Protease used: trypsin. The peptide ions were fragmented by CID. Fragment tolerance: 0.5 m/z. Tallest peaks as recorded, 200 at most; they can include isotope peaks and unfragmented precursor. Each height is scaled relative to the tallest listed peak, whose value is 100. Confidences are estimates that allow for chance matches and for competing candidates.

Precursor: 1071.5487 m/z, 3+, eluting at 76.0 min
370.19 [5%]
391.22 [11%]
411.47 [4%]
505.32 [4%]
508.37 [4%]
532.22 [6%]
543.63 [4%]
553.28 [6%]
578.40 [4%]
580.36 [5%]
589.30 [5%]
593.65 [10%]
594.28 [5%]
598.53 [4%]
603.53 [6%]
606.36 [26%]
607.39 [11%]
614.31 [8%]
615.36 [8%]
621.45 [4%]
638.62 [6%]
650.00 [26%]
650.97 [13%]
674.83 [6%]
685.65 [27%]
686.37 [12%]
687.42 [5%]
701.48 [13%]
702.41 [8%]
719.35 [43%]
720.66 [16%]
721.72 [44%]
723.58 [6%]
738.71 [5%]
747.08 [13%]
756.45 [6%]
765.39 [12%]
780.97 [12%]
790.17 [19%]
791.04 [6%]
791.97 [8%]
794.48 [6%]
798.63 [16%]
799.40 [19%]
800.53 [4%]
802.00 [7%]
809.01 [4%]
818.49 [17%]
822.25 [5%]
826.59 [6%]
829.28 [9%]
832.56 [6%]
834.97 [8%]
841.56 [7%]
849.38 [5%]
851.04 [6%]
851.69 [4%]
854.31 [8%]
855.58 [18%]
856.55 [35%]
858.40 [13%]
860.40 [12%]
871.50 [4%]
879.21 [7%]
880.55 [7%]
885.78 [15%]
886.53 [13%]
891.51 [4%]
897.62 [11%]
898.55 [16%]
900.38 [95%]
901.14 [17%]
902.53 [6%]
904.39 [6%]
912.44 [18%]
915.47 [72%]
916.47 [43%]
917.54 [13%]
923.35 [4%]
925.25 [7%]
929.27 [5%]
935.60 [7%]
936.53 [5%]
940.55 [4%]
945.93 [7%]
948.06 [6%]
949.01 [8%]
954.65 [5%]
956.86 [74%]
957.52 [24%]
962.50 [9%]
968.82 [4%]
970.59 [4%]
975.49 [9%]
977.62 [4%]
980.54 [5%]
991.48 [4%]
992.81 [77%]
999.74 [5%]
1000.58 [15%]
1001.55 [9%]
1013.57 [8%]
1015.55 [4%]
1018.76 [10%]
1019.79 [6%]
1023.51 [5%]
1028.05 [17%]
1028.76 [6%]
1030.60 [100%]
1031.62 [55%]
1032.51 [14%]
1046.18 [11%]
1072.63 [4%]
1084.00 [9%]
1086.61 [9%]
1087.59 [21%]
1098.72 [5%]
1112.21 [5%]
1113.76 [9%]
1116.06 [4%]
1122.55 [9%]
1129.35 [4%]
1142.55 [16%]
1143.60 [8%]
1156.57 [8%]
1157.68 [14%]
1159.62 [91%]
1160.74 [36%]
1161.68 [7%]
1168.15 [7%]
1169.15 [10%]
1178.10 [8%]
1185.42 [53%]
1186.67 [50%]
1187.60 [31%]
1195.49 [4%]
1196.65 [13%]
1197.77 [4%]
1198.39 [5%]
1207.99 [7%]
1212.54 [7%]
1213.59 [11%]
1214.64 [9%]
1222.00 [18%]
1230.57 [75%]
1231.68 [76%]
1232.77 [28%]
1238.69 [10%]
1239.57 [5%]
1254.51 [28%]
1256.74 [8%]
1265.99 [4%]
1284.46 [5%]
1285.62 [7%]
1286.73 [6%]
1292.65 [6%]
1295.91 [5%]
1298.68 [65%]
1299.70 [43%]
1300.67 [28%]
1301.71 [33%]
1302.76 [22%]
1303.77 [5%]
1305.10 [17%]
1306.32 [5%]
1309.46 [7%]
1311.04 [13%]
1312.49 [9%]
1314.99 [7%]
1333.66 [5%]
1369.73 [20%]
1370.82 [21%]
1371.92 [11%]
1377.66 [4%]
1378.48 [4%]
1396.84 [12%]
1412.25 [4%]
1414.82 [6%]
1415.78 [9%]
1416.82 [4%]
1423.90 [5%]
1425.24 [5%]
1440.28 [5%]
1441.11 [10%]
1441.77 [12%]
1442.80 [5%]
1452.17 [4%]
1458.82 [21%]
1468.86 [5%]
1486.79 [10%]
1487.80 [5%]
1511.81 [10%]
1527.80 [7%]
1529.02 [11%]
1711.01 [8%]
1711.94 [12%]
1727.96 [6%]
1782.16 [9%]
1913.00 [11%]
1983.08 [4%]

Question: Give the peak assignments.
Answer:
y3: 391.22
y4: 505.32
y5: 606.36
y6: 719.35
y7: 818.49
y8: 915.47
y9: 1030.60
y10: 1159.62
y11: 1230.57
y12: 1301.71
y13: 1414.82
b5: 747.08
b6: 860.40
b8: 1086.61
b9: 1185.42
b10: 1298.68
b11: 1369.73
b13: 1527.80
b15: 1727.96
b16++: 900.38
b17++: 956.86
b18: 1983.08
y6-H2O: 701.48
y8-NH3: 898.55
y9-NH3: 1013.57
y10-NH3: 1142.55
y11-NH3: 1213.59
b15-H2O++: 855.58
b19-H2O++: 1018.76
b23-H2O++: 1238.69
y5 13C: 607.39
y8 13C: 916.47
y9 13C: 1031.62
y10-NH3 13C: 1143.60
y10 13C: 1160.74
y11-NH3 13C: 1214.64
b10 13C: 1299.70
y12 13C: 1302.76
b11 13C: 1370.82

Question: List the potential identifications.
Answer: YFEM[Oxidation]C[Carbamidomethyl]ILLVIAASSIALAAEDPVLTNSER
Chance of being right: 0.99
Also possible: none found